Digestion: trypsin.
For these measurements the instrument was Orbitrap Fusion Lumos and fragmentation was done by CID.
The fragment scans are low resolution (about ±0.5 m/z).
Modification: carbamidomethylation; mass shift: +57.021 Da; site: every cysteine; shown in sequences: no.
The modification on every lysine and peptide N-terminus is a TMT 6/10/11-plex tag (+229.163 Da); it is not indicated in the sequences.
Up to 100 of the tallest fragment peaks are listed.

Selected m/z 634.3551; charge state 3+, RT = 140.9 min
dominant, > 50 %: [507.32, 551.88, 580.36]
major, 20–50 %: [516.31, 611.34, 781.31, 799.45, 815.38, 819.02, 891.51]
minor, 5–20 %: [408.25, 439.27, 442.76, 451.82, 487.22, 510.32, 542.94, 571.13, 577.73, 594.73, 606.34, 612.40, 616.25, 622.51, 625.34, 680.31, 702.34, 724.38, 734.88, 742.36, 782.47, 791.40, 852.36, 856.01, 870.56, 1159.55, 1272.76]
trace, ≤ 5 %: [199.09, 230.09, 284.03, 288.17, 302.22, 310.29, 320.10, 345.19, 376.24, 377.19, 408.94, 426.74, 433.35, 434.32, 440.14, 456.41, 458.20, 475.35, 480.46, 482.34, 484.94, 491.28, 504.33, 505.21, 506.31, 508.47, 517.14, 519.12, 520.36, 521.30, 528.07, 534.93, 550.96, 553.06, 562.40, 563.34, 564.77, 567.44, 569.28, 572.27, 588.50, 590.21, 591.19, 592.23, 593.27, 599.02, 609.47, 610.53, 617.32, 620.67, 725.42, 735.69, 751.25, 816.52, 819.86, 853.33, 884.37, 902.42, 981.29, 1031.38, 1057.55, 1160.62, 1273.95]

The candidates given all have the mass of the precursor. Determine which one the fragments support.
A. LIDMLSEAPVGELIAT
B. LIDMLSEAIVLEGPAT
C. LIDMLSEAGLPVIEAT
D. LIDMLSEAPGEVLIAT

Answer: C (LIDMLSEAGLPVIEAT).

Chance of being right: 99%
What each peak is: 433.35 = y4; 742.36 = y7; 799.45 = y8; 870.56 = y9; 702.34 = b4; 815.38 = b5; 408.25 = b5^2+; 902.42 = b6; 1031.38 = b7; 516.31 = b7^2+; 551.88 = b8^2+; 1159.55 = b9; 580.36 = b9^2+; 1272.76 = b10; 734.88 = b12^2+; 791.40 = b13^2+; 856.01 = b14^2+; 891.51 = b15^2+; 611.34 = y6-H2O; 724.38 = y7-H2O; 852.36 = y9-H2O; 884.37 = b6-H2O; 542.94 = b8-H2O^2+; 571.13 = b3 or b9-H2O^2+; 612.40 = y6-H2O 13C; 725.42 = y7-H2O 13C; 816.52 = b5 13C; 853.33 = y9-H2O 13C; 1160.62 = b9 13C; 1273.95 = b10 13C